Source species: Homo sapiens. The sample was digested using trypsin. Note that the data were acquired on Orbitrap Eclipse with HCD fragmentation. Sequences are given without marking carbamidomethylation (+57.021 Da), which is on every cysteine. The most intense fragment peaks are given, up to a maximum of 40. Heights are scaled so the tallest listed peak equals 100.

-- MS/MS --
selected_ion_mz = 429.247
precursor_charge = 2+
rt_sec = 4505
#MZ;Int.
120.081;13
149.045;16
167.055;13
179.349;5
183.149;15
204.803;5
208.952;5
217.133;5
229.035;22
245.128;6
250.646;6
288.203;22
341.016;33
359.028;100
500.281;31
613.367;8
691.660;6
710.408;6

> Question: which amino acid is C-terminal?
The residue is arginine (R).

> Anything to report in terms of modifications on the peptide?
Nope.

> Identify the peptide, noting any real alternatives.
FPIPDLR (99%)

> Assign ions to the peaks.
immonium F	120.08
a2	217.13
b2	245.13
y4²⁺	250.65
y2	288.20
y4	500.28
y5	613.37
y6	710.41

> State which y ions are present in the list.
y2, y4, y5 and y6.

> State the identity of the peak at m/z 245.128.
For m/z 245.128, the assignment is b2: the first 2 residues (FP), charge 1+.